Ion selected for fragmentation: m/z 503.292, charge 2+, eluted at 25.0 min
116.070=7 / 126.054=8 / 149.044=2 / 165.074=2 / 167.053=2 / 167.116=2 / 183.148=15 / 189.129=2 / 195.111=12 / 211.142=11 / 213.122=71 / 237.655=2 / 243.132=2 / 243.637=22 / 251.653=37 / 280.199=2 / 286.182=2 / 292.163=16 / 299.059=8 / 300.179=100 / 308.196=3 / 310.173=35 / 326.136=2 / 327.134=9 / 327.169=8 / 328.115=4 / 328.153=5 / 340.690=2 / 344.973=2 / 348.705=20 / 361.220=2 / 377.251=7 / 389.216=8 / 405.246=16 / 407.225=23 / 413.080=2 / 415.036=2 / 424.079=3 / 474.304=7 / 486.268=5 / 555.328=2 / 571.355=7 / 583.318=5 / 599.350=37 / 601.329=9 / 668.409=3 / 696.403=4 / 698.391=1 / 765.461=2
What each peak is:
213.122  y2+
599.350  b6+
310.173  y3+
407.225  y4+
292.163  y3-H2O+
405.246  b4+
183.148  a2+
195.111  y2-H2O+
211.142  b2+
601.329  y6+
389.216  y4-H2O+
571.355  a6+
116.070  y1+
377.251  a4+
486.268  int(PPPPP)
583.318  int(PPPPPP)
696.403  b7+
308.196  b3+
668.409  a7+
280.199  a3+
Proposed peptide: PIPPPPPPPP - weak; PLPPPPPPPP - weak

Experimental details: The sample was obtained from Homo sapiens. Ion dissociation was performed by HCD.